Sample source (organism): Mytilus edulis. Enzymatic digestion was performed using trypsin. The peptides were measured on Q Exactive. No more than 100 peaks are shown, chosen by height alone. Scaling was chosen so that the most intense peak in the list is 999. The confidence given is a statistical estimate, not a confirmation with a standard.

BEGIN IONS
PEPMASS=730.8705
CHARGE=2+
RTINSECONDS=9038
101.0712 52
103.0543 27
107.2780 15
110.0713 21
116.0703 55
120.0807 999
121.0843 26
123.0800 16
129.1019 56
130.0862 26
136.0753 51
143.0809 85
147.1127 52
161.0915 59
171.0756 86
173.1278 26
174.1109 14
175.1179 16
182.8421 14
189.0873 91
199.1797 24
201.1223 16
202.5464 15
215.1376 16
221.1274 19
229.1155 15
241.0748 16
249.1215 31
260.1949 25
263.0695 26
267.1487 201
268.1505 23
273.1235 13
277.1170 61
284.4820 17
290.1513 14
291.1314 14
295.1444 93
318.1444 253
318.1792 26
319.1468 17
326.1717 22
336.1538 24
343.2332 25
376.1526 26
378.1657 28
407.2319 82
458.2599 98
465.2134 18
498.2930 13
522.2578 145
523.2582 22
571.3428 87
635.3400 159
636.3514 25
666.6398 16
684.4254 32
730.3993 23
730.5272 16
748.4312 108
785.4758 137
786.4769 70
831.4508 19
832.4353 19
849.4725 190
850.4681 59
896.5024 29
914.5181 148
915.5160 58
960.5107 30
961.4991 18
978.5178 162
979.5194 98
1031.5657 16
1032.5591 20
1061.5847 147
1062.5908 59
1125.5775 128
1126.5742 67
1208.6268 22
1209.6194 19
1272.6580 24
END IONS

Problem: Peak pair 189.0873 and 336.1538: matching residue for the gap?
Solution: Observed difference: 147.0665. Matching residue: phenylalanine (F). Residue mass: 147.0684.

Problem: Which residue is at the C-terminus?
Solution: Lysine (K).

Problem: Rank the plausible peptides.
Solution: STFFETLLDM(ox)LK
Assignment confidence: firm

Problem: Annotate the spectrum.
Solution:
m/z 147.11: y1
m/z 260.19: y2
m/z 407.23: y3
m/z 522.26: y4
m/z 635.34: y5
m/z 748.43: y6
m/z 849.47: y7
m/z 978.52: y8
m/z 1125.58: y9
m/z 1272.66: y10
m/z 189.09: b2
m/z 336.15: b3
m/z 129.10: y1-H2O
m/z 130.09: y1-NH3
m/z 343.23: y3-CH4SO
m/z 458.26: y4-CH4SO
m/z 571.34: y5-CH4SO
m/z 684.43: y6-CH4SO
m/z 785.48: y7-CH4SO
m/z 831.45: y7-H2O
m/z 832.44: y7-NH3
m/z 914.52: y8-CH4SO
m/z 960.51: y8-H2O
m/z 961.50: y8-NH3
m/z 1061.58: y9-CH4SO
m/z 171.08: b2-H2O
m/z 318.14: b3-H2O
m/z 465.21: b4-H2O
m/z 161.09: a2
m/z 215.14: internal TL
m/z 221.13: internal TF-CO
m/z 249.12: internal TF
m/z 263.07: internal DM(ox)
m/z 267.15: internal FF-CO
m/z 277.12: internal FE
m/z 295.14: internal FF
m/z 376.15: internal LDM(ox)
m/z 378.17: internal FET
m/z 120.08: imm(F)
m/z 121.08: imm(F) isotope
m/z 268.15: internal FF-CO isotope
m/z 319.15: b3-H2O isotope
m/z 523.26: y4 isotope
m/z 786.48: y7-CH4SO isotope
m/z 850.47: y7 isotope
m/z 915.52: y8-CH4SO isotope
m/z 979.52: y8 isotope
m/z 1062.59: y9-CH4SO isotope
m/z 1126.57: y9 isotope

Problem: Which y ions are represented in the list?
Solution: y1, y2, y3, y4, y5, y6, y7, y8, y9 and y10.